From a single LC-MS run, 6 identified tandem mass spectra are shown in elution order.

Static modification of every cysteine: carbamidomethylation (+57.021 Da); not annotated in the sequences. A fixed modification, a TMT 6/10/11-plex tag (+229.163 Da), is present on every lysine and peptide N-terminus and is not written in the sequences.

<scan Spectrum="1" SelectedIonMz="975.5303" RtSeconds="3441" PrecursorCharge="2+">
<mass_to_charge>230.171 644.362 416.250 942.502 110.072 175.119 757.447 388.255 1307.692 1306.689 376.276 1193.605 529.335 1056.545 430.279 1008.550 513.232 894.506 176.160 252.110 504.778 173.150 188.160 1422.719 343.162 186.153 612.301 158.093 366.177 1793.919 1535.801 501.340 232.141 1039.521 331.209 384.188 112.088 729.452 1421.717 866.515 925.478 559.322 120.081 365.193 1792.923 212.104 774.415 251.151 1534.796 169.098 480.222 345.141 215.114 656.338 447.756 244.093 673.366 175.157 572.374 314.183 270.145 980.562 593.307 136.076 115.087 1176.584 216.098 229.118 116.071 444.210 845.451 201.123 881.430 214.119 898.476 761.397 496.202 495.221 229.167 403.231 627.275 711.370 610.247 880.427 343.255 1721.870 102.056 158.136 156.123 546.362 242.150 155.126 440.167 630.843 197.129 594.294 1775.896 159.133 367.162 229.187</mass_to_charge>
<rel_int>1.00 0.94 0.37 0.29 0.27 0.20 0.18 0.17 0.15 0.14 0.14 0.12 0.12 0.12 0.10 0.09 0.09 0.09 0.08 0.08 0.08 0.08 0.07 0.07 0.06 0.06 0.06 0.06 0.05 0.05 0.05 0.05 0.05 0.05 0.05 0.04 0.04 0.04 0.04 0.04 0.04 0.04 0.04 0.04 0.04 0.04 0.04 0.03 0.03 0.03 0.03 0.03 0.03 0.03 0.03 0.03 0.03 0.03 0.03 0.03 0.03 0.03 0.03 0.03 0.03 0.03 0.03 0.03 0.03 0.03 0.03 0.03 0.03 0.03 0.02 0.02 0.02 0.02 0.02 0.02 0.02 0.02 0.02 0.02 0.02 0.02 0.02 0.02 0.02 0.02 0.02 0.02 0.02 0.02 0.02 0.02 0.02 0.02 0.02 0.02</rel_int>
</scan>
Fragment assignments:
imm(E): 102.056
imm(H): 110.072
imm(R-NH3): 112.088
y1-NH3: 158.093
PA internal: 169.098
y1: 175.119
ID-CO internal: 201.123
NP internal: 212.104
y2-NH3: 215.114
TN internal: 216.098
ID internal: 229.118
tag ion: 230.171
y2: 232.141
NE internal: 244.093
IH internal: 251.151
HN internal: 252.110
PAT internal: 270.145
y3-NH3: 314.183
y3: 331.209
NEV internal: 343.162
TNE internal: 345.141
IHN internal: 365.193
DIH internal: 366.177
NPAT internal: 384.188
a1: 388.255
b1: 416.250
y4: 430.279
TNEV internal: 444.210
DIHN internal: 480.222
a2: 501.340
PATNE internal: 513.232
b2: 529.335
y5: 559.322
PATNEV internal: 612.301
b3: 644.362
y6-NH3: 656.338
y6: 673.366
a4: 729.452
b4: 757.447
y7: 774.415
y8: 845.451
a5: 866.515
b5: 894.506
y9-NH3: 925.478
y9: 942.502
b6: 1008.550
y10-NH3: 1039.521
y10: 1056.545
y11-NH3: 1176.584
y11: 1193.605
y12: 1306.689
y12 isotope: 1307.692
y13: 1421.717
y13 isotope: 1422.719
y14: 1534.796
y14 isotope: 1535.801
Leading candidate: WIDIHNPATNEVVGR
Certainty: almost certain
Observed mass: 1949.046 Da

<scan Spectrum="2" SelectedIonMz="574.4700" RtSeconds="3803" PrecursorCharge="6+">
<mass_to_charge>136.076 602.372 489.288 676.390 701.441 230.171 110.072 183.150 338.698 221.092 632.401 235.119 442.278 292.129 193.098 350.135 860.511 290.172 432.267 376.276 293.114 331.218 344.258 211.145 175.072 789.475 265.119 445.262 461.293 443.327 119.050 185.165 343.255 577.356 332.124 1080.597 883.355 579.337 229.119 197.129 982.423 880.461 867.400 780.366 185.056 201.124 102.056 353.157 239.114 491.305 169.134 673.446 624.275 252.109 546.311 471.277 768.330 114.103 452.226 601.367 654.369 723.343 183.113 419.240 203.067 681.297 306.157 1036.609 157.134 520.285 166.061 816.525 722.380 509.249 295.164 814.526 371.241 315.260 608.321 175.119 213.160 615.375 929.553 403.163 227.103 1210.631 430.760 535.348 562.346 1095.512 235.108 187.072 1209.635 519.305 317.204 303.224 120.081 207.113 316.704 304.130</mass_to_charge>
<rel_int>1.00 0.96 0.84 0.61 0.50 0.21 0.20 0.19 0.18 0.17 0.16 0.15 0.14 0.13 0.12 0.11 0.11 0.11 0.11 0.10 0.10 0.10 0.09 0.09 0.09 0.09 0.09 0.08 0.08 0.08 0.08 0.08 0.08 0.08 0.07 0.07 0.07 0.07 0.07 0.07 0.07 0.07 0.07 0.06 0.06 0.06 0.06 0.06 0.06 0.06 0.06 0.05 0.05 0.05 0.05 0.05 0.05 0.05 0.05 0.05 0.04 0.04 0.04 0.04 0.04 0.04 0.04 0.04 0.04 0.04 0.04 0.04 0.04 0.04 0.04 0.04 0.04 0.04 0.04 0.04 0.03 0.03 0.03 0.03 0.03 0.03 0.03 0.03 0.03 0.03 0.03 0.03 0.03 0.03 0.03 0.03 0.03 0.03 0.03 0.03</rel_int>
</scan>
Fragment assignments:
imm(E): 102.056
imm(H): 110.072
imm(Y): 136.076
y1: 175.119
tag ion: 230.171
GYA internal: 292.129
a1: 303.224
PHA internal: 306.157
b1: 331.218
YEG-H2O internal: 332.124
YEG internal: 350.135
THN internal: 353.157
y3-CH4SO: 371.241
ALPH internal: 419.240
b2: 432.267
y4-CH4SO: 442.278
VTHN internal: 452.226
a3: 461.293
b3-H2O: 471.277
b3: 489.288
y5-CH4SO: 579.337
b4: 602.372
a5: 673.446
y6-CH4SO: 676.390
b5: 701.441
y7-CH4SO: 789.475
b6: 814.526
y8-CH4SO: 860.511
b7: 929.553
y10-CH4SO: 1080.597
y11-CH4SO: 1209.635
y11-CH4SO isotope: 1210.631
Leading candidate: TTGIVLDSGDGVTHNVPIYEGYALPHAIM[Oxidation]R
Certainty: highly likely
Observed mass: 3440.776 Da

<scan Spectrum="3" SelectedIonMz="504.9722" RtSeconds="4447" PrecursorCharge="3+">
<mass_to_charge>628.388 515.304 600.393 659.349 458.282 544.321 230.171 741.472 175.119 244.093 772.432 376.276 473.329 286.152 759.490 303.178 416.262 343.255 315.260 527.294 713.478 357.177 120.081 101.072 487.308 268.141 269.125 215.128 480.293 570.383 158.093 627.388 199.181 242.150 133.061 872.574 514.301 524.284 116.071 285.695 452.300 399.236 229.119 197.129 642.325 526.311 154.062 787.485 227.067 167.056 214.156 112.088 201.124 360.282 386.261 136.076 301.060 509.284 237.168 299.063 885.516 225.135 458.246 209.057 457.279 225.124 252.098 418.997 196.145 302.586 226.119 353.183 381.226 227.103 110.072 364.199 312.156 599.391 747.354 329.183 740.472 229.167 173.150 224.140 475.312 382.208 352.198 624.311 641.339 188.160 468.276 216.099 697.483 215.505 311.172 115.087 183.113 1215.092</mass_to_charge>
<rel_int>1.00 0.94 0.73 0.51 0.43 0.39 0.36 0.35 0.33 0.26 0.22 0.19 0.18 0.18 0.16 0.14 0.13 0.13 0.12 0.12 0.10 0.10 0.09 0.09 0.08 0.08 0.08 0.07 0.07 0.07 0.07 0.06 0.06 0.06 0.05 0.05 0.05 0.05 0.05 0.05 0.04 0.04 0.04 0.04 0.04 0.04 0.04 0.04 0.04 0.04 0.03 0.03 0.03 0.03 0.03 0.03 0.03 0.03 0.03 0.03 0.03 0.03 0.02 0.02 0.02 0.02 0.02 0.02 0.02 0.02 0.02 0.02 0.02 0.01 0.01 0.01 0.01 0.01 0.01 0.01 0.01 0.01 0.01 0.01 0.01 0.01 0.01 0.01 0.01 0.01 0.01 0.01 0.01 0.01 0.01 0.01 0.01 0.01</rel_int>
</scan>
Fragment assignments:
imm(Q): 101.072
imm(R-NH3): 112.088
y1-NH3: 158.093
y1: 175.119
ID-CO internal: 201.124
QI-CO internal: 214.156
DQ-CO internal: 216.099
ID internal: 229.119
tag ion: 230.171
QI internal: 242.150
DQ internal: 244.093
y2-NH3: 286.152
y2: 303.178
a1: 315.260
b1: 343.255
IDQ internal: 357.177
y3-NH3: 399.236
y3: 416.262
b2: 458.282
a3: 487.308
b3: 515.304
y4-H2O: 526.311
y4-NH3: 527.294
y4: 544.321
a4: 600.393
b4: 628.388
y5-H2O: 641.339
y5-NH3: 642.325
y5: 659.349
a5: 713.478
b5: 741.472
y6: 772.432
y7: 885.516
Leading candidate: IDGLLIDQIQR
Certainty: almost certain
Observed mass: 1511.895 Da

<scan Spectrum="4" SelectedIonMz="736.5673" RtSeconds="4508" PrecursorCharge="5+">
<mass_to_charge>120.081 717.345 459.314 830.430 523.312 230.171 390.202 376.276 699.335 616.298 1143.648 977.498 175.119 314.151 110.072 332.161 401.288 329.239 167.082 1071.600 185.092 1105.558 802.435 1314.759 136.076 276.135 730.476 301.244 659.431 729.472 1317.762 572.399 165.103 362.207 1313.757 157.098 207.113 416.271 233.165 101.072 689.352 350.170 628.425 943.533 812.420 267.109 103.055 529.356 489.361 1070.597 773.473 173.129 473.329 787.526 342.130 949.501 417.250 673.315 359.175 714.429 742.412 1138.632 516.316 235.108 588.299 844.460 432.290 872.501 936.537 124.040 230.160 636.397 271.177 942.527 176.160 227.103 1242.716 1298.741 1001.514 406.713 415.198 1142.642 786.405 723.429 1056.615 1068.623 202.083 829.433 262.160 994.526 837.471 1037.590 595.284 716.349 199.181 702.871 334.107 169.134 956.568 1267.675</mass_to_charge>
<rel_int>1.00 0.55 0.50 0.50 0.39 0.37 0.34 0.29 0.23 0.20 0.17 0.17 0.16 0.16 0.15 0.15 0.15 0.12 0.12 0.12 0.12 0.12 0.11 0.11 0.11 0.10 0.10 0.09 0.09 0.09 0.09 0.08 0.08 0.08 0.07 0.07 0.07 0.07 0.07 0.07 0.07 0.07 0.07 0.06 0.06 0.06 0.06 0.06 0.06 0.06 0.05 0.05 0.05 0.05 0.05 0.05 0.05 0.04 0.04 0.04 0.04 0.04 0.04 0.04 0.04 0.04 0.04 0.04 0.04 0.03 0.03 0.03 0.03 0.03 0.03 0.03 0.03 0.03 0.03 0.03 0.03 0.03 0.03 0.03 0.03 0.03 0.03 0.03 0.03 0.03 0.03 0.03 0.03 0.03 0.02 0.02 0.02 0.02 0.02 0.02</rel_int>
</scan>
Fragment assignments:
imm(Q): 101.072
imm(H): 110.072
imm(F): 120.081
imm(Y): 136.076
PS-CO internal: 157.098
PS-H2O internal: 167.082
PS internal: 185.092
NS internal: 202.083
SF-CO internal: 207.113
PE internal: 227.103
y2-CH4SO++: 230.160
tag ion: 230.171
SF internal: 235.108
y2++: 262.160
HE internal: 267.109
FQ internal: 276.135
PSF-H2O internal: 314.151
PSF internal: 332.161
GM[Oxidation]E internal: 334.107
a1: 362.207
y1: 376.276
b1: 390.202
y2-CH4SO: 459.314
y2: 523.312
y3-CH4SO: 572.399
a3: 588.299
b3: 616.298
y3: 636.397
y4-CH4SO: 659.431
a4: 689.352
b4-H2O: 699.335
b4: 717.345
y4: 723.429
y5-CH4SO: 773.473
a5: 802.435
b5-H2O: 812.420
b5: 830.430
y5: 837.471
y6-CH4SO: 936.537
a6: 949.501
b6: 977.498
y7-CH4SO: 1037.590
b7: 1105.558
y8-CH4SO: 1138.632
y9-CH4SO: 1267.675
Leading candidate: CPETLFQPSFIGM[Oxidation]ESAGIHETTYNSIM[Oxidation]K
Certainty: highly likely
Observed mass: 3677.800 Da

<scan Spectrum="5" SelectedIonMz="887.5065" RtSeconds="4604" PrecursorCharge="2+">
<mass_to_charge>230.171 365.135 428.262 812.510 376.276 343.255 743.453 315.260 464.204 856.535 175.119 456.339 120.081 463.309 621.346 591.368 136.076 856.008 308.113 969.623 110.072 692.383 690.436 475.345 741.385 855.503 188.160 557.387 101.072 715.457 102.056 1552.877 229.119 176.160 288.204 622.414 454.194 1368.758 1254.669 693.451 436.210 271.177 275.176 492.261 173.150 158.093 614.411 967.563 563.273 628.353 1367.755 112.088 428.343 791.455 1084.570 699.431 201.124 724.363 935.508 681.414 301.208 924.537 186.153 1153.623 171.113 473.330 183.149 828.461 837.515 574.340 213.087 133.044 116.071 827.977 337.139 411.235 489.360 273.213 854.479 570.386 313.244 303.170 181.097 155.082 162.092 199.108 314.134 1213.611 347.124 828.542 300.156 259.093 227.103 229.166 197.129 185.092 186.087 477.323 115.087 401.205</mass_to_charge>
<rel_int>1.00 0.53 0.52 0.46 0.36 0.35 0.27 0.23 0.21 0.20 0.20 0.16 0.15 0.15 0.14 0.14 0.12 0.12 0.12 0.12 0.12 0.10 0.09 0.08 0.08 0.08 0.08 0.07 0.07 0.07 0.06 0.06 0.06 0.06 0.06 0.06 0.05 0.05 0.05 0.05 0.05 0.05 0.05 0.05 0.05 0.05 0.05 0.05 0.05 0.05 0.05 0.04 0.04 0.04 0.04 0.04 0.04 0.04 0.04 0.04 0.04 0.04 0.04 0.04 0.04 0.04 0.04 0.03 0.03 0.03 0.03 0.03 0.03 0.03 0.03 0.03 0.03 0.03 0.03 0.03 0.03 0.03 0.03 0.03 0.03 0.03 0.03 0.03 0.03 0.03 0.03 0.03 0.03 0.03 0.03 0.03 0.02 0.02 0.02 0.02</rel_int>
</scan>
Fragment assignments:
imm(E): 102.056
imm(R-NH3): 112.088
y1-NH3: 158.093
y1: 175.119
tag ion: 230.171
y2-NH3: 271.177
y2: 288.204
GEL internal: 300.156
PTD internal: 314.134
a1: 315.260
b1: 343.255
LTGE internal: 401.205
y4-CH4SO: 428.262
a2: 428.343
b2: 456.339
y4: 492.261
b3: 557.387
b4: 614.411
a5: 715.457
b5: 743.453
a6: 828.542
y8-CH4SO: 854.479
p-CH4SO++: 855.503
p-CH4SO++ isotope: 856.008
b6: 856.535
y9-CH4SO: 967.563
b7: 969.623
y11-CH4SO: 1153.623
y12-CH4SO: 1254.669
y13-CH4SO: 1367.755
y13-CH4SO isotope: 1368.758
Leading candidate: LLTGELLPTDGM[Oxidation]IR
Certainty: almost certain
Observed mass: 1772.998 Da

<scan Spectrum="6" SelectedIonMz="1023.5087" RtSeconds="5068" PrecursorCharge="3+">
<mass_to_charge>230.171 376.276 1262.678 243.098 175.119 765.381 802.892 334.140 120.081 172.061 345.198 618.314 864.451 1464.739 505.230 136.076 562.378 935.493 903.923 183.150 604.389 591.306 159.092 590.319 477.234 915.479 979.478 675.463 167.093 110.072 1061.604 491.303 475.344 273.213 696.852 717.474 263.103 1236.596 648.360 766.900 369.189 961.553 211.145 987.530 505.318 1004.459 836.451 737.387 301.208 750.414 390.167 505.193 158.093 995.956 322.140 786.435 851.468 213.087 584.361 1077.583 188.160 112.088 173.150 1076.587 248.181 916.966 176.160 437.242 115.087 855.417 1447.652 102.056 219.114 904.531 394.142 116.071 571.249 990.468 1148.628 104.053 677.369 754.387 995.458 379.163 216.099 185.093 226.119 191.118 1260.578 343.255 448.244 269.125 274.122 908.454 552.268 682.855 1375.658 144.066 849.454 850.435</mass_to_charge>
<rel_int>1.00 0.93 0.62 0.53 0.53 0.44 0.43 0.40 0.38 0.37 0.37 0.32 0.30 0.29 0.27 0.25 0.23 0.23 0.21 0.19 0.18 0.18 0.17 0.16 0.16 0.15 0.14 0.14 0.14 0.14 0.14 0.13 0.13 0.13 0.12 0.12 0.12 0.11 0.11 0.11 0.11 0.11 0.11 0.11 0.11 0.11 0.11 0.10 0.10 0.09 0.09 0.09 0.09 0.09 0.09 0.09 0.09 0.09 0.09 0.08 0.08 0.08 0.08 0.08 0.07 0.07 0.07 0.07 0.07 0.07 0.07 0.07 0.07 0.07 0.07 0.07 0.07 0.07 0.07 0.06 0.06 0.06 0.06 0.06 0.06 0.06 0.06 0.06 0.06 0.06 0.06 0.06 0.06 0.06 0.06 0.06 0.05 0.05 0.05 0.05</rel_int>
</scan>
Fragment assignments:
imm(E): 102.056
imm(R-NH3): 112.088
imm(F): 120.081
imm(Y): 136.076
y1-NH3: 158.093
imm(W): 159.092
y1: 175.119
PI-CO internal: 183.150
SP internal: 185.093
PI internal: 211.145
PD internal: 213.087
tag ion: 230.171
CI internal: 274.122
TGY internal: 322.140
b1: 345.198
DRP internal: 369.189
a2: 477.234
b2: 505.230
a3: 590.319
b3: 618.314
b9++: 696.852
a4: 737.387
y6: 750.414
b4: 765.381
b11++: 802.892
a5: 836.451
y7: 851.468
b5: 864.451
b13++: 903.923
y17-NH3++: 908.454
y17++: 916.966
b6: 935.493
b16-H2O++: 995.458
b16-H2O++ isotope: 995.956
b16++: 1004.459
y9: 1061.604
y10: 1148.628
b8: 1236.596
y12: 1262.678
b9-NH3: 1375.658
y14: 1464.739
Leading candidate: DCIFVAWDRPDSDGGSPITGYLIER
Certainty: almost certain
Observed mass: 3067.504 Da

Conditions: Biological source: Mus musculus. Conditions of this sample: material: skeletal muscle. The protease here was trypsin. Mass spectrometer: Q Exactive HF.